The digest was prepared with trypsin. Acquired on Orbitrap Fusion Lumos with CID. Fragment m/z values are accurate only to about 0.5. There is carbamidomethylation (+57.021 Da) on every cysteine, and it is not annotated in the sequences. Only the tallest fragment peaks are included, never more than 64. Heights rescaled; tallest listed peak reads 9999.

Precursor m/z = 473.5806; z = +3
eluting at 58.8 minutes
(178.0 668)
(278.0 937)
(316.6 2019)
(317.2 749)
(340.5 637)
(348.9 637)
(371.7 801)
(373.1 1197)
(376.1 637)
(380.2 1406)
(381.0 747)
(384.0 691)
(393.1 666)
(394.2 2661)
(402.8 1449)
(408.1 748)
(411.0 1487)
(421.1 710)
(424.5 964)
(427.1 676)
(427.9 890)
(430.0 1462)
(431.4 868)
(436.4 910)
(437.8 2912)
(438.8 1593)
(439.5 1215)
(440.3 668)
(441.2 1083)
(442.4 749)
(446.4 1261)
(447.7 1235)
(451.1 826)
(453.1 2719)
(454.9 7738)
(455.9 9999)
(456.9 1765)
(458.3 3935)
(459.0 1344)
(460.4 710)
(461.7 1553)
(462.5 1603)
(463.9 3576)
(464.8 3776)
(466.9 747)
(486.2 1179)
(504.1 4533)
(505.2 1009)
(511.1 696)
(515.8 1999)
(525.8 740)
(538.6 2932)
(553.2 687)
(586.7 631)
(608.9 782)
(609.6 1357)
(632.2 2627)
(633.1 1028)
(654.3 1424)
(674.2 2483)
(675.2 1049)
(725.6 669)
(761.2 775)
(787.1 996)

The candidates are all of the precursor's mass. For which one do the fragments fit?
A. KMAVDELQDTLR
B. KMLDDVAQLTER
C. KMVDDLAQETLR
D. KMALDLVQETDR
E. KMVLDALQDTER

Best fit: A
How many b and y ions does each candidate match? 11 for A, 2 for B, 2 for C, 0 for D and 2 for E.

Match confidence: very strong, 99%
Labelled peaks: y4+ 504.1, y5+ +Q 632.2, y5++ 316.6, y6++ +L 373.1, y7++ +E 437.8, b4+ 430.0, b6+ +DE 674.2, b7+ +L 787.1, b7++ 394.2, b8++ +Q 458.3, b9++ +D 515.8, y4-H2O+ or y8-H2O++ 486.2, y4+ iso1 505.2, y5+ iso1 633.1, b6+ iso1 675.2